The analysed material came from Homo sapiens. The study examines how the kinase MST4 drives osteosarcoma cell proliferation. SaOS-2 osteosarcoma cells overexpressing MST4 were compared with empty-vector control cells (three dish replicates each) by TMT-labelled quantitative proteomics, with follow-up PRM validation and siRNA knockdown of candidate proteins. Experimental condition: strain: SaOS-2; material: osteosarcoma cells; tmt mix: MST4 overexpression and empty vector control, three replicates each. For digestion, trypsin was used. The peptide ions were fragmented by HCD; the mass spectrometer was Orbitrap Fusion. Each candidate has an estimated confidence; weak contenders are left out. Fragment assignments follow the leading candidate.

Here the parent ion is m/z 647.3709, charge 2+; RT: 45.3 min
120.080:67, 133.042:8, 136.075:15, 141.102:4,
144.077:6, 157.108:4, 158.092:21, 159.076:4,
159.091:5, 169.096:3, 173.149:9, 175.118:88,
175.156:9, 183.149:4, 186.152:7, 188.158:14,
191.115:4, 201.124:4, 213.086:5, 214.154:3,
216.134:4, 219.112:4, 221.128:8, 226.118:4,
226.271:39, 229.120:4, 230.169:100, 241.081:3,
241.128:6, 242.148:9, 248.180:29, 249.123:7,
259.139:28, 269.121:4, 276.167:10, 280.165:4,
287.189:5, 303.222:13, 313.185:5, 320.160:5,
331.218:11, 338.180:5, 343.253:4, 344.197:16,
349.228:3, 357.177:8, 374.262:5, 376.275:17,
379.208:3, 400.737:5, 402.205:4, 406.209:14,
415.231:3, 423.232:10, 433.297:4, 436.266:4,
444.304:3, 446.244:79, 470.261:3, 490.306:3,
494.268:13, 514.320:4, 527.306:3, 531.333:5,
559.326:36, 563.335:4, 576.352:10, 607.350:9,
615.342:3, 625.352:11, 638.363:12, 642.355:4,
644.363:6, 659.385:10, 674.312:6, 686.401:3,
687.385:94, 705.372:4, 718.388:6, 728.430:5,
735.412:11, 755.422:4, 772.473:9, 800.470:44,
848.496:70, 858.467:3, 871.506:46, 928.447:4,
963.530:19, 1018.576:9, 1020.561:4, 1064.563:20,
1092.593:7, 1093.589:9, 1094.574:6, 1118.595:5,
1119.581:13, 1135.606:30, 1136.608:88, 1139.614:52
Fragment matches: 175.118 y(1) +R, 276.167 y(2) +T, 423.232 y(3) +F, 494.268 y(4) +A, 607.350 y(5) +L, 735.412 y(6) +Q, 848.496 y(7) +I, 963.530 y(8) +D, 331.218 b(1) +[TMT6plex]-T, 446.244 b(2) +D, 559.326 b(3) +I, 687.385 b(4) +Q, 800.470 b(5) +L, 871.506 b(6) +A, 1018.576 b(7) +F, 157.108 y(1)-H2O, 158.092 y(1)-NH3, 259.139 y(2)-NH3, 406.209 y(3)-NH3, 718.388 y(6)-NH3, 303.222 a(1), 531.333 a(3), 772.473 a(5), 638.363 precursor-H2O²⁺, 201.124 int. DI-CO, 214.154 int. IQ-CO, 219.112 int. AF, 221.128 int. FT-CO, 229.120 int. DI, 242.148 int. IQ, 249.123 int. FT, 313.185 int. QLA, 320.160 int. AFT, 357.177 int. DIQ, 470.261 int. DIQL, 120.080 imm. F, 230.169 intact tag
Peptide: [TMT6plex]-TDIQLAFTR [99%]
Modifications: a TMT 6/10/11-plex tag on the N-terminus
Calculated monoisotopic mass: 1292.7291 Da
Matched intensity: 60%
Bonds covered: 8 of 8
Protein's organism: Homo sapiens
Order not fixed by the main ion series: none